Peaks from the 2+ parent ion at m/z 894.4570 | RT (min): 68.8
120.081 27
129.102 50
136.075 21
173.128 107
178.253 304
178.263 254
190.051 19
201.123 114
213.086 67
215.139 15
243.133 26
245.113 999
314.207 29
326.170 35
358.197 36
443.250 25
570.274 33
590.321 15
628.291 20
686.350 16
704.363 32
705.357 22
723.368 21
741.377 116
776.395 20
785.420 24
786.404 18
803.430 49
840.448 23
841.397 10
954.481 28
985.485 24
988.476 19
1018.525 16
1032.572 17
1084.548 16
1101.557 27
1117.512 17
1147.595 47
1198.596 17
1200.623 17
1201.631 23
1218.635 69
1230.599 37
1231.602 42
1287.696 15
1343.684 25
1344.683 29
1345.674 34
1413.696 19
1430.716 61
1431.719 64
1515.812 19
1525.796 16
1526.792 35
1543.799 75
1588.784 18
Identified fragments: 120.081 = F immonium | 173.128 = a2 | 201.123 = b2 | 213.086 = int(PD) | 215.139 = int(LE-CO) | 243.133 = int(LE) | 245.113 = y2 | 314.207 = b3 | 326.170 = int(PDL) | 358.197 = y3 | 443.250 = b4 | 570.274 = y5 | 590.321 = b5 | 686.350 = b6-H2O | 704.363 = b6 | 785.420 = b7-H2O | 786.404 = b7-NH3 | 803.430 = b7 | 985.485 = y9 | 1032.572 = b9 | 1084.548 = y10 | 1147.595 = b10 | 1198.596 = y11 | 1200.623 = b11-H2O | 1201.631 = b11-H2O isotope | 1218.635 = b11 | 1345.674 = y12 | 1413.696 = b13-NH3 | 1430.716 = b13 | 1431.719 = b13 isotope | 1515.812 = a14 | 1525.796 = b14-H2O | 1543.799 = b14
Interpretation: TVLEFNVKTDAPDLPE (99%)
Molecular formula: C80H126N18O28 | Calculated monoisotopic mass: 1786.8989 Da | Precursor error: +0.3 ppm | Matched intensity: 65% | Bonds covered: 11 of 15 | Organism: Homo sapiens | Precursor neutral mass: 1786.899 Da

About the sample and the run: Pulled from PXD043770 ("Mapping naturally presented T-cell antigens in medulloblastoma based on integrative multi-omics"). Sample organism: Homo sapiens. Sample conditions: material: brain tumor tissue; clinical group: medulloblastoma; extract: HLA class II immunoprecipitation (Tü39 and L243). Peptides analyzed as is, no protease digest. The instrument in this experiment was Orbitrap Fusion Lumos; ions were fragmented by HCD.